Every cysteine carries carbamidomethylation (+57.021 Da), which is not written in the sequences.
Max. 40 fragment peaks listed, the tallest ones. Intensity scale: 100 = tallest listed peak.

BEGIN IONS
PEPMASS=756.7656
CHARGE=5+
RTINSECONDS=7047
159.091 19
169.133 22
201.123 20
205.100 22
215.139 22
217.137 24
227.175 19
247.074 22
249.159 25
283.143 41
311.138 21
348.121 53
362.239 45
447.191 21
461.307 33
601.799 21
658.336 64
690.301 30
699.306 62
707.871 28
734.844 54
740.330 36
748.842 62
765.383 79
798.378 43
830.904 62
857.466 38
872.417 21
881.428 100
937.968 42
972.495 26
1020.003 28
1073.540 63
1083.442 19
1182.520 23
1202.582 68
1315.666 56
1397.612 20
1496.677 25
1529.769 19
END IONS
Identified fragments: 362.239 is y(3); 461.307 is y(4); 857.466 is y(7); 972.495 is y(8); 1073.540 is y(9); 1202.582 is y(10); 601.799 is y(10) 2+; 1315.666 is y(11); 658.336 is y(11) 2+; 707.871 is y(12) 2+; 1529.769 is y(13); 765.383 is y(13) 2+; 830.904 is y(14) 2+; 881.428 is y(15) 2+; 937.968 is y(16) 2+; 201.123 is b(2); 1397.612 is b(13); 699.306 is b(13) 2+; 1496.677 is b(14); 748.842 is b(14) 2+; 798.378 is b(15) 2+; 872.417 is y(15)-H2O 2+; 690.301 is b(13)-H2O 2+; 740.330 is b(14)-NH3 2+; 215.139 is internal-LT; 247.074 is internal-MD; 283.143 is internal-FY-CO; 311.138 is internal-FY; 348.121 is internal-TMD; 447.191 is internal-TMDV
Candidates, best first: {"LSNVNQMEHGETGVVFYLTMDVLETDCHVVSKK": "confident"}
Modified residues: only the fixed ones
Calculated mass: 3778.8005 Da
Precursor error: -2.3 ppm
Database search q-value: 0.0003
Protein's organism: Salmo salar
Measured neutral mass: 3778.792 Da
Residues whose order the peaks leave open: L1-S2, N3-G13, F16-Y17, C27-V29, S31-K33

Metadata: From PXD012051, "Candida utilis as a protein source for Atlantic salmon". Sample: Salmo salar. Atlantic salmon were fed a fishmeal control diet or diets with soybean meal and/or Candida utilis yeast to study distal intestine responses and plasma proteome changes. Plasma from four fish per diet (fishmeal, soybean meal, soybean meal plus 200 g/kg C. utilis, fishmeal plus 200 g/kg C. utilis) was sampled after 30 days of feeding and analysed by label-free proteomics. The sample: material: blood plasma. Peptides were produced with trypsin as the protease. Source instrument: Q Exactive.